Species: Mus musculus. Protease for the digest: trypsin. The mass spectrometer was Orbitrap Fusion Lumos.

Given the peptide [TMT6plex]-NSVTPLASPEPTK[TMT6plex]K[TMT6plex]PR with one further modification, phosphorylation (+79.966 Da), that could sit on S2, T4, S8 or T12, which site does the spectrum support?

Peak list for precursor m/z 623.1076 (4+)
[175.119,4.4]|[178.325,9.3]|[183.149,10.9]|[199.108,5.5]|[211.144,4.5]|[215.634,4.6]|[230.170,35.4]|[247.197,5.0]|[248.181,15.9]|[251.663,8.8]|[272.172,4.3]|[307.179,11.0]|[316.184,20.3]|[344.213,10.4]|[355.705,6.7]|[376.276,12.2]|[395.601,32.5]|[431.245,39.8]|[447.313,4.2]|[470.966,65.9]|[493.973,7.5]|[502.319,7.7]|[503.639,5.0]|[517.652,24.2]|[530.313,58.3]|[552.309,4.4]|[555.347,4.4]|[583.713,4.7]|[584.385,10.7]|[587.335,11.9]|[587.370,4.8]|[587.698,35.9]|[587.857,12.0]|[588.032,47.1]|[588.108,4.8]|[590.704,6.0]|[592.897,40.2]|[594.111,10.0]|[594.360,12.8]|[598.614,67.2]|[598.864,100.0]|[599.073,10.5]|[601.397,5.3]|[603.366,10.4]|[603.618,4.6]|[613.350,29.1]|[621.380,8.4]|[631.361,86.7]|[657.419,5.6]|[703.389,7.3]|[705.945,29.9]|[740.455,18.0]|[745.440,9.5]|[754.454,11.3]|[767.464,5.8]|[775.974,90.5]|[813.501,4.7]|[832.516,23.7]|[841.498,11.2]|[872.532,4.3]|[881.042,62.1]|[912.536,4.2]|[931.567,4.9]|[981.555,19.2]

The modification is placed on S8, which gives [TMT6plex]-NSVTPLAS[Phospho]PEPTK[TMT6plex]K[TMT6plex]PR. S8, not T4, is consistent with b4+ at 631.361, b6+ at 841.498 and b7+ at 912.536. S8, not T12, is consistent with y6+++ at 395.601, y8+++ at 470.966 and y6++ at 592.897. Modification at S8 explains b2+ at 431.245, b3+ at 530.313 and b4+ at 631.361; modification at S2 does not.

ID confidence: almost certain
Explained peaks:
* 175.119 = y1+
* 183.149 = PL-CO internal
* 199.108 = TP internal
* 211.144 = PL internal
* 230.170 = cleaved tag
* 272.172 = y2+
* 344.213 = b1+
* 395.601 = y6+++
* 431.245 = b2+
* 470.966 = y8+++
* 502.319 = a3+
* 530.313 = b3+
* 584.385 = y6-NH3++
* 592.897 = y6++
* 598.614 = precursor-H3PO4++++
* 598.864 = precursor-H3PO4++++ iso1
* 603.366 = a4+
* 613.350 = b4-H2O+
* 631.361 = b4+
* 657.419 = y7++
* 705.945 = y8++
* 740.455 = y9-H3PO4++
* 775.974 = y10-H3PO4++
* 813.501 = a6+
* 832.516 = y11-H3PO4++
* 841.498 = b6+
* 881.042 = y12-H3PO4++
* 912.536 = b7+
* 931.567 = y13-H3PO4++
* 981.555 = b8-H3PO4+